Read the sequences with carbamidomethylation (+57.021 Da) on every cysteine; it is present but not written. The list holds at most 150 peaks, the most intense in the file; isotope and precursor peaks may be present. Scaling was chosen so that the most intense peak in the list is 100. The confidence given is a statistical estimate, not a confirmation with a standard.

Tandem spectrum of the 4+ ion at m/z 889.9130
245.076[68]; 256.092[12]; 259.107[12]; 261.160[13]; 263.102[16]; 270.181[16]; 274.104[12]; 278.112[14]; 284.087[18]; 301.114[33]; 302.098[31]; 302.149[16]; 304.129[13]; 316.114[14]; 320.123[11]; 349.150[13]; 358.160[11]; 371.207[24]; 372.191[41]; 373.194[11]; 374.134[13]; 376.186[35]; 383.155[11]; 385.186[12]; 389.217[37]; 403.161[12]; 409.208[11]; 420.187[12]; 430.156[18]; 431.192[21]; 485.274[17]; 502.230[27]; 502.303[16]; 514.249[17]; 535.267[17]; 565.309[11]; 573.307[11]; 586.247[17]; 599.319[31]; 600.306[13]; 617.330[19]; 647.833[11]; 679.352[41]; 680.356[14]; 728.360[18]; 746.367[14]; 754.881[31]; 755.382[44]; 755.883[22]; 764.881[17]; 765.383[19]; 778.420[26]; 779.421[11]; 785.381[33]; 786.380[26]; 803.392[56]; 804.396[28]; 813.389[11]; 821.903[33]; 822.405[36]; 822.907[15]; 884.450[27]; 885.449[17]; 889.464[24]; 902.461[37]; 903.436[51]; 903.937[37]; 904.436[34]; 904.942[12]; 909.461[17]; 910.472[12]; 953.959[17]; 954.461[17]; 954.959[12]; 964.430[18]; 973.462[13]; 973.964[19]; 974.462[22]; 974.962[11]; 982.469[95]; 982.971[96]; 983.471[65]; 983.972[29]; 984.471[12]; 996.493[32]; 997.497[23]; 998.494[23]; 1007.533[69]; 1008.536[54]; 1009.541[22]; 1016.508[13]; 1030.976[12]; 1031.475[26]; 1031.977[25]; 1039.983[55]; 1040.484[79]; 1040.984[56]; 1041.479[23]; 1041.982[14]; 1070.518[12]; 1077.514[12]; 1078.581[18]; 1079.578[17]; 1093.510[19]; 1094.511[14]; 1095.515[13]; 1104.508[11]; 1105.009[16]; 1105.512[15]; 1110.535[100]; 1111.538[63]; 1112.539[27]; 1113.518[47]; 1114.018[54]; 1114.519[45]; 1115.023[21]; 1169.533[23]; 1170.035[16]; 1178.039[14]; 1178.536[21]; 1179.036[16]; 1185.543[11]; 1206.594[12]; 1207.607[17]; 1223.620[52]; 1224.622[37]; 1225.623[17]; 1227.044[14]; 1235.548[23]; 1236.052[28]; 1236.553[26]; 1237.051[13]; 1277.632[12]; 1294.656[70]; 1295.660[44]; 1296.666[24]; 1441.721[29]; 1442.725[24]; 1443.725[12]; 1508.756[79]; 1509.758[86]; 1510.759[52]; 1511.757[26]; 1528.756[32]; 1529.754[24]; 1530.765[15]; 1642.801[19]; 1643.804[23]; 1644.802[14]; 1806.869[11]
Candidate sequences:
* QIFLDEGVNADEFDGTYNSFAINSMVNRFDK, probability 0.99
Elemental formula: C157H230N40O53S
Theoretical neutral mass: 3555.6253 Da
Precursor mass error: -0.7 ppm
Intensity explained: 79%
From protein: Thiol:disulfide interchange protein (dsbA, B6ENZ4)
Residues: 135-165
Neutral mass: 3555.623 Da
Fragment ions: 245.08 is internal DE, 256.09 is internal DGT-H2O, 261.16 is internal IF, 263.10 is internal FD, 274.10 is internal DGT, 278.11 is internal YN, 284.09 is internal DEG-H2O, 301.11 is internal NAD, 302.10 is internal DEG, 316.11 is internal ADE, 320.12 is internal FDG, 349.15 is internal NSF, 358.16 is internal LDE, 371.21 is b3-H2O, 372.19 is b3-NH3, 373.19 is b3-NH3 isotope, 376.19 is internal FLD, 389.22 is b3, 409.21 is y3, 420.19 is internal NSFA, 430.16 is internal NADE, 485.27 is b4-NH3, 502.30 is b4, 565.31 is y4, 599.32 is b5-H2O, 600.31 is b5-NH3, 617.33 is b5, 647.83 is y11 2+, 679.35 is y5, 680.36 is y5 isotope, 728.36 is b6-H2O, 746.37 is b6, 764.88 is y13 2+, 765.38 is y13 2+ isotope, 778.42 is y6, 779.42 is y6 isotope, 785.38 is b7-H2O, 786.38 is b7-H2O isotope, 803.39 is b7, 804.40 is b7 isotope, 813.39 is y14-NH3 2+, 821.90 is y14 2+, 822.41 is y14 2+ isotope, 822.91 is y14 2+ 2nd isotope, 884.45 is b8-H2O, 885.45 is b8-H2O isotope, 902.46 is b8, 903.44 is y15 2+, 903.94 is y15 2+ isotope, 904.44 is y15 2+ 2nd isotope, 904.94 is y15 2+ 3rd isotope, 909.46 is y7, 910.47 is y7 isotope, 953.96 is y16 2+, 954.46 is y16 2+ isotope, 954.96 is y16 2+ 2nd isotope, 973.46 is y17-H2O 2+, 973.96 is y17-NH3 2+, 974.46 is y17-NH3 2+ isotope, 974.96 is y17-NH3 2+ 2nd isotope, 982.47 is y17 2+, 982.97 is y17 2+ isotope, 983.47 is y17 2+ 2nd isotope, 983.97 is y17 2+ 3rd isotope, 996.49 is y8, 997.50 is y8 isotope, 998.49 is b9-H2O, 1016.51 is b9, 1030.98 is y18-H2O 2+, 1031.48 is y18-NH3 2+, 1031.98 is y18-NH3 2+ isotope, 1039.98 is y18 2+, 1040.48 is y18 2+ isotope, 1040.98 is y18 2+ 2nd isotope, 1041.48 is y18 2+ 3rd isotope, 1070.52 is b10-NH3, 1093.51 is y9-NH3, 1094.51 is y9-NH3 isotope, 1095.52 is y9-NH3 2nd isotope, 1104.51 is y19-H2O 2+, 1105.01 is y19-NH3 2+, 1105.51 is y19-NH3 2+ isotope, 1110.54 is y9, 1111.54 is y9 isotope, 1112.54 is y9 2nd isotope, 1113.52 is y19 2+, 1114.02 is y19 2+ isotope, 1114.52 is y19 2+ 2nd isotope, 1115.02 is y19 2+ 3rd isotope, 1169.53 is y20-NH3 2+, 1170.04 is y20-NH3 2+ isotope, 1178.04 is y20 2+, 1178.54 is y20 2+ isotope, 1179.04 is y20 2+ 2nd isotope, 1185.54 is b11-NH3, 1206.59 is y10-NH3, 1207.61 is y10-NH3 isotope, 1223.62 is y10, 1224.62 is y10 isotope, 1225.62 is y10 2nd isotope, 1227.04 is y21-NH3 2+, 1235.55 is y21 2+, 1236.05 is y21 2+ isotope, 1236.55 is y21 2+ 2nd isotope, 1237.05 is y21 2+ 3rd isotope, 1277.63 is y11-NH3, 1294.66 is y11, 1295.66 is y11 isotope, 1296.67 is y11 2nd isotope, 1441.72 is y12, 1442.73 is y12 isotope, 1443.73 is y12 2nd isotope, 1528.76 is y13, 1529.75 is y13 isotope, 1530.77 is y13 2nd isotope, 1642.80 is y14, 1643.80 is y14 isotope, 1644.80 is y14 2nd isotope

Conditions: This sample is of Aliivibrio salmonicida LFI1238 origin. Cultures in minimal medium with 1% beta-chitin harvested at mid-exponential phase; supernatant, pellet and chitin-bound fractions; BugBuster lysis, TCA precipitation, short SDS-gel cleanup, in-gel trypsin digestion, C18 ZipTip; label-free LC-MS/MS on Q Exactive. Experimental condition: strain: LFI1238; medium: minimal medium with 1% beta-chitin as sole carbon source; time: mid-exponential phase. Proteins were digested with trypsin. Fragmentation: HCD; instrument: Q Exactive.